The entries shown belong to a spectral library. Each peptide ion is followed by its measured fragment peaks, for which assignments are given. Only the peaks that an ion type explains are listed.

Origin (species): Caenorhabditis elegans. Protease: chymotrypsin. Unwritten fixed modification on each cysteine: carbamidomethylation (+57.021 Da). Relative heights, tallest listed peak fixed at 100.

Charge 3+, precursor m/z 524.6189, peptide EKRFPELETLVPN
-----
133.061 [7] (y1)
169.134 [4] (int(VP-CO))
187.144 [7] (int(TL-CO))
197.129 [2] (int(VP))
199.108 [2] (int(PE-CO))
212.103 [2] (y2-H2O)
213.087 [21] (y2-NH3)
215.139 [6] (int(TL))
227.103 [4] (int(PE))
230.114 [100] (y2)
243.134 [3] (int(EL))
329.183 [2] (y3)
340.187 [2] (int(PEL))
441.746 [8] (b7-H2O++)
450.752 [5] (b7++)
561.316 [2] (b4)
769.401 [3] (b6-H2O)
787.413 [9] (b6)
872.502 [7] (a7)
882.485 [2] (b7-H2O)
900.497 [8] (b7)
1001.541 [4] (a8)
1029.541 [16] (b8)
1102.591 [5] (a9)
1112.578 [33] (b9-H2O)
1130.588 [20] (b9)
1215.677 [16] (a10)
1225.661 [5] (b10-H2O)
1243.675 [11] (b10)
-----
How sure: 99%